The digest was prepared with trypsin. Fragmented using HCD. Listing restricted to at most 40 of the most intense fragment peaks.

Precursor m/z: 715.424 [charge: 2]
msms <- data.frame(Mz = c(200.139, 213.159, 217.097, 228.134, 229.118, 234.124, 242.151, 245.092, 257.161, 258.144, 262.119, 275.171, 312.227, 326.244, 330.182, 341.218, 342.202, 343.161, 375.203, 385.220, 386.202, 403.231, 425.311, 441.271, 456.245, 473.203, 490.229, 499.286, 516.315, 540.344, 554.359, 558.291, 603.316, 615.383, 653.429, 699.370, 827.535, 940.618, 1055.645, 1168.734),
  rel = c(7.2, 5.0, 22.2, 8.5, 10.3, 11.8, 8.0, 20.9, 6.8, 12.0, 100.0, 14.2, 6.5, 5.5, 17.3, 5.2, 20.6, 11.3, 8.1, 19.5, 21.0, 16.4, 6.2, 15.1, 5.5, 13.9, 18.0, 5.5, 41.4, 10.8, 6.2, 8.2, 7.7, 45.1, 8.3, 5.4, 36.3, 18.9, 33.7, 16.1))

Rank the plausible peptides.
FNIDLLVVLQQK
Certainty: near certain

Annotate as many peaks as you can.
{"y2": 275.171, "y3": 403.231, "y4": 516.315, "y5": 615.383, "y7": 827.535, "y8": 940.618, "y9": 1055.645, "y10": 1168.734, "b2": 262.119, "b3": 375.203, "b4": 490.229, "b5": 603.316, "y2-H2O": 257.161, "y2-NH3": 258.144, "y3-H2O": 385.220, "y3-NH3": 386.202, "y4-NH3": 499.286, "b2-NH3": 245.092, "b4-NH3": 473.203, "b6-NH3": 699.370, "a2": 234.124, "internal NI-CO": 200.139, "internal LV": 213.159, "internal NI": 228.134, "internal ID": 229.118, "internal LQ": 242.151, "internal LVV": 312.227, "internal LLV": 326.244, "internal VLQ": 341.218, "internal IDL": 342.202, "internal NID": 343.161, "internal LLVV": 425.311, "internal DLLV": 441.271, "internal NIDL": 456.245}

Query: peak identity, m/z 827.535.
That peak, m/z 827.535, is y7: the last 7 residues (LVVLQQK), charge 1+.

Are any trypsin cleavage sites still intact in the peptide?
None.

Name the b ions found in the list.
b2, b3, b4 and b5.